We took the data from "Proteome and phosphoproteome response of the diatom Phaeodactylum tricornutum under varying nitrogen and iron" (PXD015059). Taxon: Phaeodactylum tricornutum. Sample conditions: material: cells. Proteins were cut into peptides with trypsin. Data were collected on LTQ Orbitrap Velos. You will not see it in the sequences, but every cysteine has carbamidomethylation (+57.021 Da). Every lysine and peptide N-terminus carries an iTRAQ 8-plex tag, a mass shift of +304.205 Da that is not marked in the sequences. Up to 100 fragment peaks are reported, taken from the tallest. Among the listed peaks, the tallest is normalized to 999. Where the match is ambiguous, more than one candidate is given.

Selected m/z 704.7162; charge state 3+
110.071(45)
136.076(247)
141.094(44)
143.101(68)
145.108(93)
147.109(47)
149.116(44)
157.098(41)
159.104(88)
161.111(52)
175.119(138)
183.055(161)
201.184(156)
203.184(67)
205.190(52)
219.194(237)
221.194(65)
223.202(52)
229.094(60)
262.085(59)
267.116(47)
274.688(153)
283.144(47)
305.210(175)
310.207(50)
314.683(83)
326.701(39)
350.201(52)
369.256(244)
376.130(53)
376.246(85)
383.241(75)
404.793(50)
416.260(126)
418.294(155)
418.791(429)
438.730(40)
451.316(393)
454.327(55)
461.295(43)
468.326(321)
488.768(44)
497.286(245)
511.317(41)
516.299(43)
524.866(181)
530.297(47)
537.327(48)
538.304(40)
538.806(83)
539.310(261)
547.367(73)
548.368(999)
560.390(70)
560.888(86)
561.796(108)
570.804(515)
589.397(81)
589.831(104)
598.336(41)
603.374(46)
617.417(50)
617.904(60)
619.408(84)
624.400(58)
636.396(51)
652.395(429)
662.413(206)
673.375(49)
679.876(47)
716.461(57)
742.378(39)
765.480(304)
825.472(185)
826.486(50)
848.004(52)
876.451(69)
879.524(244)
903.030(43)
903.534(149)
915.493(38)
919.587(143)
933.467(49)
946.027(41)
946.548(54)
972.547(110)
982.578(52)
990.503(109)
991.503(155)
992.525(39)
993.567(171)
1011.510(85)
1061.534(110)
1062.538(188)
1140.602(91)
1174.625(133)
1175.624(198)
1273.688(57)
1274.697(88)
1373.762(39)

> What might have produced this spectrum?
AYLLNNM(ox)FYNPK (prob. 99%)

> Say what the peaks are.
136.076: immonium Y, 274.688: y2^2+, 305.210: tag ion, 376.130: int(NNM(ox)), 376.246: b1, 451.316: y1, 511.317: a2, 539.310: b2, 548.368: y2, 624.400: a3, 652.395: b3, 662.413: y3, 765.480: b4, 825.472: y4, 879.524: b5, 972.547: y5, 993.567: b6, 1140.602: b7

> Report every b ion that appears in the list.
b1, b2, b3, b4, b5, b6 and b7.